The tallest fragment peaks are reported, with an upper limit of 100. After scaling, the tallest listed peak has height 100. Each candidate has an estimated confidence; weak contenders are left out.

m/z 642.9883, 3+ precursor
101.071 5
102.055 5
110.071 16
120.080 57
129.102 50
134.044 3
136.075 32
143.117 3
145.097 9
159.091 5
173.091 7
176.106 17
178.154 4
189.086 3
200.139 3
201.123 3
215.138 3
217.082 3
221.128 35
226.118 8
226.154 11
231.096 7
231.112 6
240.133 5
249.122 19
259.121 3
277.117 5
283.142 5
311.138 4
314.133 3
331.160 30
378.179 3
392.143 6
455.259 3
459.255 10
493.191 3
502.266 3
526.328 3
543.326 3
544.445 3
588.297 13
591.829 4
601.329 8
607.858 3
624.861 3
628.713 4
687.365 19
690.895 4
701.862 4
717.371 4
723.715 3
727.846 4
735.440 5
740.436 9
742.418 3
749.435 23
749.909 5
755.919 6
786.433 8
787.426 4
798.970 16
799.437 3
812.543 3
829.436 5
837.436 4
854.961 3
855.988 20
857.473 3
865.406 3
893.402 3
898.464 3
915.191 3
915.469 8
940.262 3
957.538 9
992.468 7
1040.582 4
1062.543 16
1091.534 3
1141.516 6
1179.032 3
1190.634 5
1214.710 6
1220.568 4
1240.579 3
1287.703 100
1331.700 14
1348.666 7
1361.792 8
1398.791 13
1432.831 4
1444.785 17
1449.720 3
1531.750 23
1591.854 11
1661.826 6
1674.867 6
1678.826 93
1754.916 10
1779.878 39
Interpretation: FTFEDPKFEVVEKPQS - secure, 99%
Molecular formula: C90H131N19O28
Bonds covered: 12 of 15
From protein: ATP synthase peripheral stalk subunit F6, mitochondrial (ATP5PF, P02721)
Protein positions: 93-108
Species: Bos taurus
Measured neutral mass: 1925.943 Da
Identified fragments:
331.160,y3
459.255,y4
588.297,y5
687.365,y6
786.433,y7
915.469,y8
1062.543,y9
1190.634,y10
701.862,y12++
1531.750,y13
1678.826,y14
1779.878,y15
249.122,b2
865.406,b7
1141.516,b9
1240.579,b10
217.082,y2-NH3
314.133,y3-NH3
231.112,b2-H2O
378.179,b3-H2O
221.128,a2
226.118,int(PQ)
226.154,int(PK)
277.117,int(FE)
392.143,int(FED)
493.191,int(TFED)
502.266,int(PKFE)
601.329,int(PKFEV)
101.071,imm(Q)
102.055,imm(E)
120.080,imm(F)

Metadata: Species: Bos taurus. The peptides were measured without protease digestion.